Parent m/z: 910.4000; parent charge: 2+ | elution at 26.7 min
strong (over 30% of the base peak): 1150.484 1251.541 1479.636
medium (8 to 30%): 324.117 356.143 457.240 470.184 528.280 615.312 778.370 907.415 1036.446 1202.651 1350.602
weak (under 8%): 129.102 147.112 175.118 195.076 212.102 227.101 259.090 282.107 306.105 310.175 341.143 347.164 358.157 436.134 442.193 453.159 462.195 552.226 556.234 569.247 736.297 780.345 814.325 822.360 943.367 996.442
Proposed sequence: NPEEVTNEEYSAFYK (very strong)
Mods: none
Elemental formula: C81H114N18O30
Calculated mass: 1818.7948 Da
Cleavages seen: 13 of 14
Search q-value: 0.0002
Source protein: Histidine kinase/HSP90-like ATPase domain-containing protein (PPAR00522_LOCUS4329, A0A7S0YC02)
Position in protein: 269-283
Measured neutral mass: 1818.785 Da
Residues the ladder does not order: N1-P2
Assigned peaks: 147.112 [y1] | 310.175 [y2] | 457.240 [y3] | 528.280 [y4] | 615.312 [y5] | 778.370 [y6] | 907.415 [y7] | 1036.446 [y8] | 1150.484 [y9] | 1251.541 [y10] | 1350.602 [y11] | 1479.636 [y12] | 212.102 [b2] | 341.143 [b3] | 470.184 [b4] | 569.247 [b5] | 129.102 [y1-H2O] | 195.076 [b2-NH3] | 324.117 [b3-NH3] | 453.159 [b4-NH3] | 552.226 [b5-NH3] | 227.101 [internal PE] | 259.090 [internal EE] | 356.143 [internal PEE] | 358.157 [internal EEV]

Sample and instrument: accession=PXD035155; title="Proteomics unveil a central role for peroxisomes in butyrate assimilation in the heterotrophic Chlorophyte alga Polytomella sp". The material is from Polytomella sp. SAG 198.80. Recorded for this sample: strain: SAG 198.80; material: cells; medium: HAP medium with acetate (1 gC/L); time: exponential growth phase. Protease used: trypsin. Spectra were acquired on Q Exactive HF.